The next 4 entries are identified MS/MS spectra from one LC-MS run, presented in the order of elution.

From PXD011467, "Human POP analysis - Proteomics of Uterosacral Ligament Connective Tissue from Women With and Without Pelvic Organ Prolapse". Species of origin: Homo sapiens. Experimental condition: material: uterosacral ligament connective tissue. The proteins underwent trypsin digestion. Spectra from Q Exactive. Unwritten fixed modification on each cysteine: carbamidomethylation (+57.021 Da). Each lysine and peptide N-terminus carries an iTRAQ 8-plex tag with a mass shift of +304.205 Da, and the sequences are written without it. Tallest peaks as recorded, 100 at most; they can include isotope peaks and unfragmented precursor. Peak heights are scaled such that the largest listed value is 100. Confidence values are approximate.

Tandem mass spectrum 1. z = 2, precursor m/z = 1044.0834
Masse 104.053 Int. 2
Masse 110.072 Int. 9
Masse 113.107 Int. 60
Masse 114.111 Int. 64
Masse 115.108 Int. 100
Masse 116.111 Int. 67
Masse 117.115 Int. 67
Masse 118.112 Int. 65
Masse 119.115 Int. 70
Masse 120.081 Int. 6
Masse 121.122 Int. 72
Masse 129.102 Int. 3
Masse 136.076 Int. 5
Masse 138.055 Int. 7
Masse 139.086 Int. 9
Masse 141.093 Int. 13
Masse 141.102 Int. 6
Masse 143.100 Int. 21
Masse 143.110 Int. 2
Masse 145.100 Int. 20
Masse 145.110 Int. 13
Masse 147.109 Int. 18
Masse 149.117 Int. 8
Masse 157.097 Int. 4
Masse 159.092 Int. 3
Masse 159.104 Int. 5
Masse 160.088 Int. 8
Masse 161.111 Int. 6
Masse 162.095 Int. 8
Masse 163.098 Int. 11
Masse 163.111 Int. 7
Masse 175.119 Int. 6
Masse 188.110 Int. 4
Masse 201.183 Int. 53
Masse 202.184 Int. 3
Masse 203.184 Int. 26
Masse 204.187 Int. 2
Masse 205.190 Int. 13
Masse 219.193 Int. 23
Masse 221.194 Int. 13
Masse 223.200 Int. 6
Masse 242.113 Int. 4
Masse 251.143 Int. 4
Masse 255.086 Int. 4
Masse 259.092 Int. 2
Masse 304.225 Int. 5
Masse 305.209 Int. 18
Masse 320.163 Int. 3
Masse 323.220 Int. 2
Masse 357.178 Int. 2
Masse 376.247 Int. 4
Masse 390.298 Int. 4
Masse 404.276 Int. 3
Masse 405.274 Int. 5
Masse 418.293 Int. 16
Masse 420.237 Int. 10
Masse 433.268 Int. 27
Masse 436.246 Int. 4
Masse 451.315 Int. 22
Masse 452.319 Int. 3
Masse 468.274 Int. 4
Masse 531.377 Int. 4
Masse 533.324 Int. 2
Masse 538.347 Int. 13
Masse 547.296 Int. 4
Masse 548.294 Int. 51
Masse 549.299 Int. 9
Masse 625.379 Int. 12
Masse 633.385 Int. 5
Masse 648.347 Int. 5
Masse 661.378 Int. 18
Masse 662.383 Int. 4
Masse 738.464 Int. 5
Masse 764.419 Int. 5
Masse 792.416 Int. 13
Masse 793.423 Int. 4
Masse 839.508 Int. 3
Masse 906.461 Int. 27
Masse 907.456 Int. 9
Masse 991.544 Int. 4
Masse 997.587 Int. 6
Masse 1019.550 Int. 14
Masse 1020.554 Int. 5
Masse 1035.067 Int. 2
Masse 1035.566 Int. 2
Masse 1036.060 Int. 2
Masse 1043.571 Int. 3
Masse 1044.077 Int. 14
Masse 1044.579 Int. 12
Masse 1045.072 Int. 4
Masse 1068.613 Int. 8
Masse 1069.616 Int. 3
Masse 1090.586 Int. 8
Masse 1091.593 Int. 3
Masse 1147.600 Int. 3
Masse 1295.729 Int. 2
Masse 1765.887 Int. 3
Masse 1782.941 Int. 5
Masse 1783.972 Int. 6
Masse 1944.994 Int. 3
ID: QDLMNIAGTTLSSK
Posterior probability: 0.99
Fragment ions:
| m/z | ion |
|---|---|
| 104.053 | immonium M |
| 113.107 | reporter |
| 114.111 | reporter |
| 115.108 | reporter |
| 116.111 | reporter |
| 117.115 | reporter |
| 118.112 | reporter |
| 119.115 | reporter |
| 121.122 | reporter |
| 305.209 | cleaved tag |
| 405.274 | a1 |
| 433.268 | b1 |
| 451.315 | y1 |
| 452.319 | y1 isotope |
| 538.347 | y2 |
| 548.294 | b2 |
| 549.299 | b2 isotope |
| 625.379 | y3 |
| 633.385 | a3 |
| 661.378 | b3 |
| 662.383 | b3 isotope |
| 738.464 | y4 |
| 764.419 | a4 |
| 792.416 | b4 |
| 793.423 | b4 isotope |
| 839.508 | y5 |
| 906.461 | b5 |
| 991.544 | a6 |
| 997.587 | y7 |
| 1019.550 | b6 |
| 1020.554 | b6 isotope |
| 1035.067 | prec-H2O++ |
| 1035.566 | prec-H2O++ isotope |
| 1036.060 | prec-H2O++ 2nd isotope |
| 1044.077 | prec++ |
| 1044.579 | prec++ isotope |
| 1045.072 | prec++ 2nd isotope |
| 1068.613 | y8 |
| 1069.616 | y8 isotope |
| 1090.586 | b7 |
| 1091.593 | b7 isotope |
| 1147.600 | b8 |
| 1295.729 | y10 |

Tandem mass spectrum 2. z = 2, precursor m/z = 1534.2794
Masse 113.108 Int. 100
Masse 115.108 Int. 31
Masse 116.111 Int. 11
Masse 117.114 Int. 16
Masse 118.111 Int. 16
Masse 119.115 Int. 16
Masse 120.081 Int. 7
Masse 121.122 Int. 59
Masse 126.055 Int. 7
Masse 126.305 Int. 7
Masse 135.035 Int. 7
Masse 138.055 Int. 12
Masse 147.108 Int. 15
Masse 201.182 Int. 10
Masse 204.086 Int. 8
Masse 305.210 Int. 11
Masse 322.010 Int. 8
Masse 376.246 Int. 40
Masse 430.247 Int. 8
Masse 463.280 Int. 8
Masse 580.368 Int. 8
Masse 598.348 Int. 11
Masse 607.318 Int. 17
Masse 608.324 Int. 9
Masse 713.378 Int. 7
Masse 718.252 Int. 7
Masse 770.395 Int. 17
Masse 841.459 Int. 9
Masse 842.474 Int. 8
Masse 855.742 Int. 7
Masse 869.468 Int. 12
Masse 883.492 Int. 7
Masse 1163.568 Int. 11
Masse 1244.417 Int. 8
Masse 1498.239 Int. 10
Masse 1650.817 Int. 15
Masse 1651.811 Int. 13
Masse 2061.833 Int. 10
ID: ASYSGVSLFSNPVQYWEIQPSTFR
Posterior probability: 0.90
Fragment ions:
| m/z | ion |
|---|---|
| 113.108 | reporter |
| 115.108 | reporter |
| 116.111 | reporter |
| 117.114 | reporter |
| 118.111 | reporter |
| 119.115 | reporter |
| 121.122 | reporter |
| 305.210 | cleaved tag |
| 376.246 | b1 |
| 463.280 | b2 |
| 598.348 | a3 |
| 607.318 | y5 |
| 608.324 | y5 isotope |
| 713.378 | b4 |
| 770.395 | b5 |
| 869.468 | b6 |
| 1163.568 | y9 |
| 1650.817 | y13 |
| 1651.811 | y13 isotope |

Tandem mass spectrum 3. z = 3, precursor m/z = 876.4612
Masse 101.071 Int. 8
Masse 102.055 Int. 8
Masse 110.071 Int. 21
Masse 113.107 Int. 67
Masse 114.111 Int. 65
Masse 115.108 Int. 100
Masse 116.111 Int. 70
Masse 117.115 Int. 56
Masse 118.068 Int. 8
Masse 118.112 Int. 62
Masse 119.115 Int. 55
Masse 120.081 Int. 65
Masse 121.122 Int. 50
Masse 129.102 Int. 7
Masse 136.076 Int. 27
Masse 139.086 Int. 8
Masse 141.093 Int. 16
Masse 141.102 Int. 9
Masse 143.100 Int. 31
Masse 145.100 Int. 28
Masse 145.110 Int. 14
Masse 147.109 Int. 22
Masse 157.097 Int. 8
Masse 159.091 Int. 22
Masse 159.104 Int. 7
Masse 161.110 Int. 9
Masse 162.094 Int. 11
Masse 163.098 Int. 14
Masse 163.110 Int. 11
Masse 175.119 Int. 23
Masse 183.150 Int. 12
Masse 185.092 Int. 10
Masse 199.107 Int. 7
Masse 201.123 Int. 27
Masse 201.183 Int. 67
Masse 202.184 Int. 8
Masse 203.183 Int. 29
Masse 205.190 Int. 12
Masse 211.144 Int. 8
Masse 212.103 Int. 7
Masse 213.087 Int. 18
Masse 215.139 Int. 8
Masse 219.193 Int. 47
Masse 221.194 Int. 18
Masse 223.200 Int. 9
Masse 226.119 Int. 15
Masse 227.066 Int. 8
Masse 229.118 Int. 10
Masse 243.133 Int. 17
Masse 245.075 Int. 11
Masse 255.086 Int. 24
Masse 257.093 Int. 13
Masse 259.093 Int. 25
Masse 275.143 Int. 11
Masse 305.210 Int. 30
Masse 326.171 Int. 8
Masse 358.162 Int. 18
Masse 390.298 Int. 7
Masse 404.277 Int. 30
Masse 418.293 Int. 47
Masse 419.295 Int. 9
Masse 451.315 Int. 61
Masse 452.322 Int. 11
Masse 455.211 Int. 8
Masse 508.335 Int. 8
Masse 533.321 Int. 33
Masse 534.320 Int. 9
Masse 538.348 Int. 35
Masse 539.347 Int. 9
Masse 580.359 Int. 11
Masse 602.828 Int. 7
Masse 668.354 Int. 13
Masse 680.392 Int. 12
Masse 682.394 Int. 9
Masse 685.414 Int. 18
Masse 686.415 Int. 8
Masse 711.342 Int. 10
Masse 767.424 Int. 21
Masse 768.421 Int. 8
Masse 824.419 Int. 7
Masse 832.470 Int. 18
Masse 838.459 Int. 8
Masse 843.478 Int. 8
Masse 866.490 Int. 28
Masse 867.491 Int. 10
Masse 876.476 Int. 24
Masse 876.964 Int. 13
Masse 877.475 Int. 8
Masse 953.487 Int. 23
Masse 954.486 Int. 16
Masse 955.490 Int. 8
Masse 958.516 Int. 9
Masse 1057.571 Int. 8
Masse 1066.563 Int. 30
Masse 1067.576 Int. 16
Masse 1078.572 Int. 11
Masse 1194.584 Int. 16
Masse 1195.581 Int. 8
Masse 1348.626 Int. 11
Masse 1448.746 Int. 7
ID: SEFVVPDLELPSWLTTGNYR
Posterior probability: 0.90
Fragment ions:
| m/z | ion |
|---|---|
| 102.055 | immonium E |
| 113.107 | reporter |
| 114.111 | reporter |
| 115.108 | reporter |
| 116.111 | reporter |
| 117.115 | reporter |
| 118.112 | reporter |
| 119.115 | reporter |
| 121.122 | reporter |
| 136.076 | immonium Y |
| 159.091 | immonium W |
| 175.119 | y1 |
| 305.210 | cleaved tag |
| 668.354 | b3 |
| 711.342 | y6 |
| 767.424 | b4 |
| 768.421 | b4 isotope |
| 824.419 | y7 |
| 866.490 | b5 |
| 867.491 | b5 isotope |
| 1078.572 | b7 |
| 1194.584 | y10 |
| 1195.581 | y10 isotope |

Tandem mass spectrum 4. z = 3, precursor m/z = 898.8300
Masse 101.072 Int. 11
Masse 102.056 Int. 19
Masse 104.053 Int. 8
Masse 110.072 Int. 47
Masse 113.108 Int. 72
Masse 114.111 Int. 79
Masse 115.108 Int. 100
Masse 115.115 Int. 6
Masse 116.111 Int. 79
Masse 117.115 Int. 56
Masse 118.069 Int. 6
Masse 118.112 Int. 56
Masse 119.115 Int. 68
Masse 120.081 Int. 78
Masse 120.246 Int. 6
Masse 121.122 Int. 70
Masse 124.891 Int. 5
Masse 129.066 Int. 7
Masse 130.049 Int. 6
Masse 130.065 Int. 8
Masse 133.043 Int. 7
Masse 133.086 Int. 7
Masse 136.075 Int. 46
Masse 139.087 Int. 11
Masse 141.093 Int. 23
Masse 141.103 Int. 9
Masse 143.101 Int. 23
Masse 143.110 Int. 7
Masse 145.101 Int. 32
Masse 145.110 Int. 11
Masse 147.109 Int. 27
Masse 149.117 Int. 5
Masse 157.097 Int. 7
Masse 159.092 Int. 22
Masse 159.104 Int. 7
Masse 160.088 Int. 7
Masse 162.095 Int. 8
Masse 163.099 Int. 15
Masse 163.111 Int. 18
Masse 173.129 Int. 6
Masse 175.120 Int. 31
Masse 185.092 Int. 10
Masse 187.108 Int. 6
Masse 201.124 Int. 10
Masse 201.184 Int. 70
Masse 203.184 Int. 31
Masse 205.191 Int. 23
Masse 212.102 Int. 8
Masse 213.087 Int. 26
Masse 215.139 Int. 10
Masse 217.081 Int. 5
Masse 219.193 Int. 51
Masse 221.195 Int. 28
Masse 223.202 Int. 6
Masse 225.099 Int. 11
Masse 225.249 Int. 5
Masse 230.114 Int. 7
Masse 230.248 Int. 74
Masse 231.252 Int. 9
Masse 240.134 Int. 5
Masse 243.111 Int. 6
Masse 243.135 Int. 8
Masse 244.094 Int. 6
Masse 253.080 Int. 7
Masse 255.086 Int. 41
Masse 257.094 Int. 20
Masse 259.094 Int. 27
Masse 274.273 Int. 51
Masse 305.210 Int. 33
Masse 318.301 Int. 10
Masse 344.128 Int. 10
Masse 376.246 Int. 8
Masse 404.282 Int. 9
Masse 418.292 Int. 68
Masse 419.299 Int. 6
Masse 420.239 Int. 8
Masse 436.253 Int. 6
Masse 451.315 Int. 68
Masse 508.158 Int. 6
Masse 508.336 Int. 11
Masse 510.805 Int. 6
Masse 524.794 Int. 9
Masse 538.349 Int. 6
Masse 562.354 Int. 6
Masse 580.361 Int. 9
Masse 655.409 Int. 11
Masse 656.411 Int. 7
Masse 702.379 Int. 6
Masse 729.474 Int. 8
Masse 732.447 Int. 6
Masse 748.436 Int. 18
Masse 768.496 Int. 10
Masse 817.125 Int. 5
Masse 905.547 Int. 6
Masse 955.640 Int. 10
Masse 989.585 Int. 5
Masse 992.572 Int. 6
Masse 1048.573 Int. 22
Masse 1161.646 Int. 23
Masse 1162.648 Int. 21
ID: ISGWTQALPDMVVSHLFGK
Posterior probability: 0.99
Fragment ions:
| m/z | ion |
|---|---|
| 101.072 | immonium Q |
| 104.053 | immonium M |
| 110.072 | immonium H |
| 113.108 | reporter |
| 114.111 | reporter |
| 115.108 | reporter |
| 115.115 | reporter |
| 116.111 | reporter |
| 117.115 | reporter |
| 118.112 | reporter |
| 119.115 | reporter |
| 121.122 | reporter |
| 159.092 | immonium W |
| 305.210 | cleaved tag |
| 344.128 | PDM internal |
| 418.292 | b1 |
| 419.299 | b1 isotope |
| 451.315 | y1 |
| 508.336 | y2 |
| 562.354 | b3 |
| 655.409 | y3 |
| 656.411 | y3 isotope |
| 748.436 | b4 |
| 768.496 | y4 |
| 905.547 | y5 |
| 992.572 | y6 |
| 1048.573 | b7 |
| 1161.646 | b8 |
| 1162.648 | b8 isotope |